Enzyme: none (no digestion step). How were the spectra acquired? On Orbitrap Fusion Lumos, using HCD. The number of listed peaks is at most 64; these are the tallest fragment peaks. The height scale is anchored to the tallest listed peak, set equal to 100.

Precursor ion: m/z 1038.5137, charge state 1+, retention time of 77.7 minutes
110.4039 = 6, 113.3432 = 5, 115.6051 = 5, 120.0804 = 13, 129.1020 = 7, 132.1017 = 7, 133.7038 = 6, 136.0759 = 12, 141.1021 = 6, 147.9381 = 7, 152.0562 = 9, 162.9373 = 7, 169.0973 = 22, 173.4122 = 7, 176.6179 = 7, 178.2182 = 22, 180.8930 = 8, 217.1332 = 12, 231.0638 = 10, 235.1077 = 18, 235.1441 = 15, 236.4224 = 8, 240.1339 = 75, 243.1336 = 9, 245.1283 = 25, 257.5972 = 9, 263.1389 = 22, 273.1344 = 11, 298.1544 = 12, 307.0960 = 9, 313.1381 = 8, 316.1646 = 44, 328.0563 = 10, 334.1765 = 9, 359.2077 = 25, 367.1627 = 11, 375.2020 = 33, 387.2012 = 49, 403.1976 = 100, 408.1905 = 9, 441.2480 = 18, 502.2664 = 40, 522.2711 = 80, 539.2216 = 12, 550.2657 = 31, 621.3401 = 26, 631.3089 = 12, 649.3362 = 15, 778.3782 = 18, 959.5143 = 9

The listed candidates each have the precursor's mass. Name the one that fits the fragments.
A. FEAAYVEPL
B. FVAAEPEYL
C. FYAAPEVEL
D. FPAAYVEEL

Answer: D
The matched b and y ions number 1 for A, 1 for B, 3 for C and 7 for D.

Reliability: 99%
Annotated peaks: 120.0804 (imm. F); 132.1017 (y1); 136.0759 (imm. Y); 217.1332 (a2); 240.1339 (int(PAA)); 243.1336 (y2-H2O); 245.1283 (b2); 316.1646 (b3); 334.1765 (int(AYV)); 359.2077 (a4); 387.2012 (b4); 403.1976 (int(PAAY)); 502.2664 (int(PAAYV)); 522.2711 (a5); 550.2657 (b5); 621.3401 (a6); 631.3089 (int(PAAYVE)); 649.3362 (b6); 778.3782 (b7)